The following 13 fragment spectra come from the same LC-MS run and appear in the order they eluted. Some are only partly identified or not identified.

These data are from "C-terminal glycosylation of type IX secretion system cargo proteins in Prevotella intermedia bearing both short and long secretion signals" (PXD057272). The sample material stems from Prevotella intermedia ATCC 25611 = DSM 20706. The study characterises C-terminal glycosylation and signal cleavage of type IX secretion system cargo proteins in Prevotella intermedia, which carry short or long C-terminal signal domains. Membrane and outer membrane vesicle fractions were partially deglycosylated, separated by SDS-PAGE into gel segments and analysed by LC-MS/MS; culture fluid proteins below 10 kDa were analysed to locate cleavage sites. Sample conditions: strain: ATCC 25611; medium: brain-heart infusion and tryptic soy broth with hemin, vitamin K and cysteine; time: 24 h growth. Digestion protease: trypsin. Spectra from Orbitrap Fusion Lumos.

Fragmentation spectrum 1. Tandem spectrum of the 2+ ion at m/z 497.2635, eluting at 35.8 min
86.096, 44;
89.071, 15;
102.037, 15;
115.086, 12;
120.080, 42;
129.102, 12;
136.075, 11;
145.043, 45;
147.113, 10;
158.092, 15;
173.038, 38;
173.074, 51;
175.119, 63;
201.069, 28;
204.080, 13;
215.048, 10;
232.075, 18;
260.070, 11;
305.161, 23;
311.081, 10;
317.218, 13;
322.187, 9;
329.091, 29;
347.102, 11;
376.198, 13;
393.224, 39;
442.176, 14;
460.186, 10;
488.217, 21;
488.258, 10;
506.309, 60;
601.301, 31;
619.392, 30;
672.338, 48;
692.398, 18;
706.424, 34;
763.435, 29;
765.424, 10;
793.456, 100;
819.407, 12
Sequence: unknown
Measured neutral mass: 992.512 Da

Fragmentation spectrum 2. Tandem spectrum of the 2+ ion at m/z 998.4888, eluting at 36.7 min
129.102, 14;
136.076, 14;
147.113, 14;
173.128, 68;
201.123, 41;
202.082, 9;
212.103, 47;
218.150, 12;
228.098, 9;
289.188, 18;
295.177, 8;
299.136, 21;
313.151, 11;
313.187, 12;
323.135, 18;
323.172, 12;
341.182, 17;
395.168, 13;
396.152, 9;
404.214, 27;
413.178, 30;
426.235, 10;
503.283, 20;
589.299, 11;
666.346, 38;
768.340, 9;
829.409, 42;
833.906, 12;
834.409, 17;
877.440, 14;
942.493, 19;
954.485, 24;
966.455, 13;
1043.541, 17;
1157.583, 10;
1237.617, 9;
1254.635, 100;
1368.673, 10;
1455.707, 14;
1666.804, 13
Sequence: TVEPNSNPNTLYYVDAAK (prob. 0.99)
Formula: C88H134N22O31
Monoisotopic mass: 1994.9585 Da
Bond coverage: 15 of 17
Measured neutral mass: 1994.963 Da
Termini: one end was not made by the enzyme
Annotation:
* 129.10 = y1-H2O
* 136.08 = imm. Y
* 147.11 = y1
* 173.13 = a2
* 201.12 = b2
* 202.08 = int. NS
* 212.10 = int. PN
* 218.15 = y2
* 289.19 = y3
* 299.14 = int. PNS
* 313.15 = int. PNT
* 404.21 = y4
* 413.18 = int. PNSN
* 426.24 = int. PNTL
* 503.28 = y5
* 589.30 = int. PNTLY
* 666.35 = y6
* 829.41 = y7
* 833.91 = y15++
* 834.41 = y15++ 13C
* 942.49 = y8
* 1043.54 = y9
* 1157.58 = y10
* 1237.62 = y11-NH3
* 1254.64 = y11
* 1368.67 = y12
* 1455.71 = y13
* 1666.80 = y15

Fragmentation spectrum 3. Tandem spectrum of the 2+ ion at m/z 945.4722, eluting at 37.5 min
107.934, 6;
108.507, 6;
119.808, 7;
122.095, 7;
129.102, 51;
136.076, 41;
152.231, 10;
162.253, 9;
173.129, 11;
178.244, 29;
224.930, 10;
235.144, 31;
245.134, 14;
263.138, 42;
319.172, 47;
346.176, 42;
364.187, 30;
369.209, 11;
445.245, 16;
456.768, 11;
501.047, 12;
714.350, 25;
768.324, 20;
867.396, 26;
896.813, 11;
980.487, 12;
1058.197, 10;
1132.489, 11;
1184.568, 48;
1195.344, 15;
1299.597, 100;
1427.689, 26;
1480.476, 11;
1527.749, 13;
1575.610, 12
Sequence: YVTVKN[Deamidated]GFIVYNGDGSR (prob. 0.90)
Formula: C85H128N22O27
Monoisotopic mass: 1888.9319 Da
Bond coverage: 9 of 16
Measured neutral mass: 1888.930 Da
Annotation:
* 136.08 = imm. Y
* 235.14 = a2
* 263.14 = b2
* 319.17 = y3
* 346.18 = b3-H2O
* 364.19 = b3
* 445.25 = b4-H2O
* 714.35 = y13++
* 768.32 = y7
* 867.40 = y8
* 980.49 = y9
* 1184.57 = y11
* 1299.60 = y12
* 1427.69 = y13

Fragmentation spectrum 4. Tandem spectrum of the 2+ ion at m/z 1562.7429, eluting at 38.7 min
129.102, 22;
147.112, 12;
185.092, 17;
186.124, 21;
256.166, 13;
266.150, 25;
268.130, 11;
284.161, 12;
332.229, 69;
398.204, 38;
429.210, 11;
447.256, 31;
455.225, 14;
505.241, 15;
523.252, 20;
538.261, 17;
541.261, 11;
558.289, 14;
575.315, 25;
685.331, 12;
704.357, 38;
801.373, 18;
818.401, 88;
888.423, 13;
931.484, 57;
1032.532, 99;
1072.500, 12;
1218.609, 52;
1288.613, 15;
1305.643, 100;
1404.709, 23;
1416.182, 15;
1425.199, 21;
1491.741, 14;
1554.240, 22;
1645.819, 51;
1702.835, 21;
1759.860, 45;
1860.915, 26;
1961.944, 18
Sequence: unknown
Measured neutral mass: 3123.471 Da

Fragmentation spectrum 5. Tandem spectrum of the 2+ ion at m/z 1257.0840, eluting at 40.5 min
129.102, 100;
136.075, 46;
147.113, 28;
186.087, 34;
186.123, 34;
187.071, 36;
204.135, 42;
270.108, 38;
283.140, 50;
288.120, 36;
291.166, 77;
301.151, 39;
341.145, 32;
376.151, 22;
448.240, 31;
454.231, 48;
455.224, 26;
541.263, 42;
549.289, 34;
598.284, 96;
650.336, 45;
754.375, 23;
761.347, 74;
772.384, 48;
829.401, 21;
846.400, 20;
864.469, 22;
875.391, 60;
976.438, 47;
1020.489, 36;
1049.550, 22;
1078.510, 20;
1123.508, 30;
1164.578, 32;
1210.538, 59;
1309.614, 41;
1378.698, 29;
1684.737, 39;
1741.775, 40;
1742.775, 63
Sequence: GETAN[Deamidated]GKIGPYDVSFTNYGSYSGK (prob. 0.90)
Formula: C111H161N27O40
Monoisotopic mass: 2512.1394 Da
Bond coverage: 17 of 23
Measured neutral mass: 2512.153 Da
Annotation:
* 129.10 = y1-H2O
* 136.08 = imm. Y
* 147.11 = y1
* 186.12 = y2-H2O
* 187.07 = b2
* 204.14 = y2
* 270.11 = b3-H2O
* 288.12 = b3
* 291.17 = y3
* 301.15 = int. N[Deamidated]GK
* 341.15 = b4-H2O
* 376.15 = int. PYD
* 454.23 = y4
* 541.26 = y5
* 598.28 = y6
* 754.38 = b8-H2O
* 761.35 = y7
* 772.38 = b8
* 829.40 = b9
* 875.39 = y8
* 976.44 = y9
* 1020.49 = y19++
* 1123.51 = y10
* 1210.54 = y11
* 1309.61 = y12
* 1684.74 = y15
* 1741.78 = y16
* 1742.78 = y16 13C

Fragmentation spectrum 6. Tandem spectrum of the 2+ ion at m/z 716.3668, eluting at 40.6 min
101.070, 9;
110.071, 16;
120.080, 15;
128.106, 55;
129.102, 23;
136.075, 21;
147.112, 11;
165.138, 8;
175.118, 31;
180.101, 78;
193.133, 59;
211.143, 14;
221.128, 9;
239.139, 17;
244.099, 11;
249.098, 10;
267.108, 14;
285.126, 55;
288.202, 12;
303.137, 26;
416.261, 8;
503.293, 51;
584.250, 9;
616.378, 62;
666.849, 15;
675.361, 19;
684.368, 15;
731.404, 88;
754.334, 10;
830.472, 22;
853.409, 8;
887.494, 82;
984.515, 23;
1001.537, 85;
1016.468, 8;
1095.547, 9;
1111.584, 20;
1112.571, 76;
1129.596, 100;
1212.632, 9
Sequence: [Acetyl]-LM[Oxidation]QNGVDISQIR (prob. 0.80); or something else (prob. 0.20)
Measured neutral mass: 1430.719 Da
Annotation:
* 101.07 = imm. Q
* 128.11 = a1
* 175.12 = y1
* 239.14 = b2-CH4SO
* 285.13 = b2-H2O
* 288.20 = y2
* 303.14 = b2
* 416.26 = y3
* 503.29 = y4
* 584.25 = b5-H2O
* 616.38 = y5
* 684.37 = p-CH4SO++
* 731.40 = y6
* 830.47 = y7
* 887.49 = y8
* 984.52 = y9-NH3
* 1001.54 = y9
* 1016.47 = b9
* 1111.58 = y10-H2O
* 1112.57 = y10-NH3
* 1129.60 = y10
* 1212.63 = y11-CH4SO

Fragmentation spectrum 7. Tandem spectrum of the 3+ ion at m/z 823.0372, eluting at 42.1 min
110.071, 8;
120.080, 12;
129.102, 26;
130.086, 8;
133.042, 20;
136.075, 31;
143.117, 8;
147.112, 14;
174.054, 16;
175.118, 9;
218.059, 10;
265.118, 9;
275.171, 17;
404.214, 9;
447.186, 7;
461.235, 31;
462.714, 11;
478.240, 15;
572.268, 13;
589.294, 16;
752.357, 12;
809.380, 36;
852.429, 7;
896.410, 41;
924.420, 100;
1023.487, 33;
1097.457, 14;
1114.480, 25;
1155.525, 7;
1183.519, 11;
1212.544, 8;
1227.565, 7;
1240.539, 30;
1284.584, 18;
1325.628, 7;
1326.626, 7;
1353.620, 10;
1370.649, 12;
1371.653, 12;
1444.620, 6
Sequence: TGYRPSFDVC[Carbamidomethyl]GLW[Dioxidation]SGYQGEGAK (prob. 0.90)
Formula: C108H155N29O36S
Monoisotopic mass: 2466.0910 Da
Bond coverage: 13 of 21
Measured neutral mass: 2466.090 Da
Annotation:
* 120.08 = imm. F
* 129.10 = y1-H2O
* 130.09 = y1-NH3
* 133.04 = imm. C(cam)
* 136.08 = imm. Y
* 147.11 = y1
* 218.06 = int. C[Carbamidomethyl]G
* 275.17 = y3
* 404.21 = y4
* 447.19 = int. PSFD
* 461.24 = y5
* 462.71 = b8++
* 478.24 = b4
* 572.27 = y6-NH3
* 589.29 = y6
* 752.36 = y7
* 896.41 = y9
* 924.42 = b8
* 1023.49 = b9
* 1097.46 = y10-NH3
* 1114.48 = y10
* 1155.53 = a10
* 1183.52 = b10
* 1212.54 = a11
* 1227.57 = y11
* 1240.54 = b11
* 1284.58 = y12
* 1325.63 = a12
* 1326.63 = a12 13C
* 1353.62 = b12
* 1444.62 = y13

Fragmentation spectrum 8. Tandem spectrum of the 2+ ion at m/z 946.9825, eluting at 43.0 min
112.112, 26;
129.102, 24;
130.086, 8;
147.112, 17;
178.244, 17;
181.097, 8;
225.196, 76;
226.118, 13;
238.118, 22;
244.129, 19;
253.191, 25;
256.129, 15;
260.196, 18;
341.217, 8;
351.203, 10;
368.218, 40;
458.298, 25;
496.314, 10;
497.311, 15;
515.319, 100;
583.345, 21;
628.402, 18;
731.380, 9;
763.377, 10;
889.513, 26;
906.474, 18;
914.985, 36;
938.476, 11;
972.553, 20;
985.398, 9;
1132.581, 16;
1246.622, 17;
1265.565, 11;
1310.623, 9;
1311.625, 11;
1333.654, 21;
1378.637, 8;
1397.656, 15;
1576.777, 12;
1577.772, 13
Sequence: [Delta:H(2)C(2)]-LLDKSNC[Carbamidomethyl]M[Oxidation]GGFIGPTIK (prob. 0.85); or something else (prob. 0.15)
Monoisotopic mass: 1891.9536 Da
Bond coverage: 10 of 16
Protein: Uncharacterized protein (CTM62_04450, A0A2D3M3Q3)
Measured neutral mass: 1891.950 Da
Annotation:
* 112.11 = a1
* 129.10 = y1-H2O
* 130.09 = y1-NH3
* 147.11 = y1
* 225.20 = a2
* 238.12 = int. GPT-H2O
* 244.13 = int. DK
* 253.19 = b2
* 256.13 = int. GPT
* 260.20 = y2
* 368.22 = b3
* 458.30 = y4
* 496.31 = b4
* 497.31 = y5-H2O
* 515.32 = y5
* 583.35 = b5
* 628.40 = y6
* 731.38 = y14-CH4SO++
* 763.38 = y14++
* 889.51 = y9
* 914.99 = p-CH4SO++
* 938.48 = p-NH3++
* 972.55 = y10-CH4SO
* 1132.58 = y11-CH4SO
* 1246.62 = y12-CH4SO
* 1265.57 = b11
* 1310.62 = y12
* 1311.63 = y12 13C
* 1333.65 = y13-CH4SO
* 1378.64 = b12
* 1397.66 = y13
* 1576.78 = y15-CH4SO
* 1577.77 = y15-CH4SO 13C

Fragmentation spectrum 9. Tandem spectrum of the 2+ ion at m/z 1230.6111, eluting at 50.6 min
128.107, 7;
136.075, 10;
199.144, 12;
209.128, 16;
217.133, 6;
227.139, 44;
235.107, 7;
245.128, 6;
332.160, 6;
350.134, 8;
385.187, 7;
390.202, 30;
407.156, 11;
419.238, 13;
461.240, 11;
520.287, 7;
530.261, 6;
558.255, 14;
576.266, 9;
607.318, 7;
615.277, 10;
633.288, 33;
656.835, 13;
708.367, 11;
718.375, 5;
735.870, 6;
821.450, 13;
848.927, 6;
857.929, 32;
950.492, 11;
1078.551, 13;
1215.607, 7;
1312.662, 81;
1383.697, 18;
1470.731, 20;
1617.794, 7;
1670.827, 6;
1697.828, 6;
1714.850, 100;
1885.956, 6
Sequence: [Acetyl]-LAYADGLPFSAPHQELTSTPFR (prob. 0.85); or something else (prob. 0.15)
Formula: C113H166N28O34
Monoisotopic mass: 2459.2121 Da
Bond coverage: 18 of 21
Measured neutral mass: 2459.208 Da
Annotation:
* 128.11 = a1
* 136.08 = imm. Y
* 199.14 = a2
* 209.13 = b2-H2O
* 217.13 = int. PF-CO
* 227.14 = b2
* 235.11 = int. AY
* 245.13 = int. PF
* 332.16 = int. PFS
* 350.13 = int. YAD
* 390.20 = b3
* 407.16 = int. YADG
* 419.24 = y3
* 461.24 = b4
* 520.29 = y4
* 558.26 = b5-H2O
* 576.27 = b5
* 607.32 = y5
* 615.28 = b6-H2O
* 633.29 = b6
* 656.84 = y11++
* 708.37 = y6
* 735.87 = y13++
* 821.45 = y7
* 848.93 = y15-H2O++
* 857.93 = y15++
* 950.49 = y8
* 1078.55 = y9
* 1215.61 = y10
* 1312.66 = y11
* 1383.70 = y12
* 1470.73 = y13
* 1617.79 = y14
* 1697.83 = y15-NH3
* 1714.85 = y15

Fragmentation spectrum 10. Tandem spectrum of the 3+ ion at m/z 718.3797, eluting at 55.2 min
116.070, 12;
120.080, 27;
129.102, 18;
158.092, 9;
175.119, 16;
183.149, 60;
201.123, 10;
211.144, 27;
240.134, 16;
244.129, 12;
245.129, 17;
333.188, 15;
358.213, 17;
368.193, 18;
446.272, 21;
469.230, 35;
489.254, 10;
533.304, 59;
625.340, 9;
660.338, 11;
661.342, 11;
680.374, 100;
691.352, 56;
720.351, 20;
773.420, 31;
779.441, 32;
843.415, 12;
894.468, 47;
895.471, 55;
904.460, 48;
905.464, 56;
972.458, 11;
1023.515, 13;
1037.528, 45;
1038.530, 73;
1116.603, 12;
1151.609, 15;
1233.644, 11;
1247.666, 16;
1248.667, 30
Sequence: no peptide assigned
Measured neutral mass: 2152.117 Da

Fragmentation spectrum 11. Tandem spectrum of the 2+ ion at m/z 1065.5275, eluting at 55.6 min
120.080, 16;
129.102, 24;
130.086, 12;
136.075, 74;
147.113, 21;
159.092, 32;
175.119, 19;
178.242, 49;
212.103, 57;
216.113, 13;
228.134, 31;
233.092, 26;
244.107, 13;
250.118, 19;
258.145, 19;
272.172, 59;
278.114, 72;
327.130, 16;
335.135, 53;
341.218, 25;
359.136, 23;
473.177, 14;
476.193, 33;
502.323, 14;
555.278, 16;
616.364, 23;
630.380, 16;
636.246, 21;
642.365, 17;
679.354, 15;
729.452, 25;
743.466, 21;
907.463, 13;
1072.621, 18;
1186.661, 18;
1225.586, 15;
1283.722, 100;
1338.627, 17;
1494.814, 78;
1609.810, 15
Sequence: YNGWDPNPNSE[Methyl]ILNLLEK (prob. 0.80); or something else (prob. 0.20)
Measured neutral mass: 2129.040 Da
Annotation:
* 129.10 = y1-H2O
* 130.09 = y1-NH3
* 136.08 = imm. Y
* 147.11 = y1
* 159.09 = imm. W
* 212.10 = int. PN
* 216.11 = int. GW-CO
* 228.13 = int. LN
* 244.11 = int. GW
* 250.12 = a2
* 258.15 = y2-H2O
* 278.11 = b2
* 327.13 = int. DPN
* 335.14 = b3
* 341.22 = int. ILN
* 359.14 = int. GWD
* 473.18 = int. NGWD
* 502.32 = y4
* 555.28 = int. PNSE[Methyl]I
* 616.36 = y5
* 636.25 = b5
* 642.37 = y11++
* 729.45 = y6
* 1072.62 = y9
* 1186.66 = y10
* 1283.72 = y11
* 1494.81 = y13

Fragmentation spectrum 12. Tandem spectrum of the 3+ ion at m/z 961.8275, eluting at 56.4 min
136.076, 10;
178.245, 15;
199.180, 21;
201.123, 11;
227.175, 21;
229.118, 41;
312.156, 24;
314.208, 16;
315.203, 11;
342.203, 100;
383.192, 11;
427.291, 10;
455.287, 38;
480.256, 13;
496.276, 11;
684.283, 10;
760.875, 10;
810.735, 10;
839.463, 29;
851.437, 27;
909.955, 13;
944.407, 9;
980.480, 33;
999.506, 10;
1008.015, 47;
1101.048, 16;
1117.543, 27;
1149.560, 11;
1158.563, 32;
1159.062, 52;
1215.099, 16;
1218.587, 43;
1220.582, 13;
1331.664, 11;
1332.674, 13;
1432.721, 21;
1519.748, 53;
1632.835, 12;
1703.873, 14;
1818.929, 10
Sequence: LDILLN[Deamidated]GEPVDALSTLTHESNAVTFGR (prob. 0.90)
Formula: C126H203N33O44
Monoisotopic mass: 2882.4662 Da
Bond coverage: 17 of 26
Protein: Elongation factor 4 (lepA, A0A2D3L8F6)
Measured neutral mass: 2882.461 Da
Annotation:
* 199.18 = int. IL-CO
* 201.12 = a2
* 227.18 = int. IL
* 229.12 = b2
* 312.16 = int. PVD
* 314.21 = a3
* 342.20 = b3
* 383.19 = int. GEPV
* 427.29 = a4
* 455.29 = b4
* 480.26 = y4
* 496.28 = int. PVDAL
* 851.44 = y8
* 909.96 = y17++
* 980.48 = y9
* 999.51 = y19-NH3++
* 1008.02 = y19++
* 1101.05 = y21++
* 1117.54 = y10
* 1149.56 = y22-H2O++
* 1158.56 = y22++
* 1159.06 = y22++ 13C
* 1215.10 = y23++
* 1218.59 = y11
* 1331.66 = y12
* 1332.67 = y12 13C
* 1432.72 = y13
* 1519.75 = y14
* 1632.84 = y15
* 1703.87 = y16

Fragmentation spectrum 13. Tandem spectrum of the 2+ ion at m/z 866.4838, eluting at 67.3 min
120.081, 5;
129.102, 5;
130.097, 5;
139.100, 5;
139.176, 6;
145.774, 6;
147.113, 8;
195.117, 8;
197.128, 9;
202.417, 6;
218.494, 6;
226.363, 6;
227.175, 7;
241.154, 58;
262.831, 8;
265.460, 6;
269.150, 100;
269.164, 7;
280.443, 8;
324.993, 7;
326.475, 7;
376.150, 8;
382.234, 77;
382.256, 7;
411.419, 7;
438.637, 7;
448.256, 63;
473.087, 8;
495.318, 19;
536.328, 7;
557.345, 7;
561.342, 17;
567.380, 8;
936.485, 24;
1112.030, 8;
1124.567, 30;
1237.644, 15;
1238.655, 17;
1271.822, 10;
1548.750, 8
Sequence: [Delta:H(2)C(2)]-EILIISTPYDLPGFK (prob. 0.90)
Monoisotopic mass: 1730.9495 Da
Bond coverage: 8 of 14
Measured neutral mass: 1730.953 Da
Annotation:
* 120.08 = imm. F
* 129.10 = y1-H2O
* 147.11 = y1
* 227.18 = int. IL
* 241.15 = a2
* 269.15 = b2
* 376.15 = int. PYD
* 382.23 = b3
* 448.26 = y4
* 495.32 = b4
* 561.34 = y5
* 936.49 = y8
* 1124.57 = y10
* 1237.64 = y11
* 1238.66 = y11 13C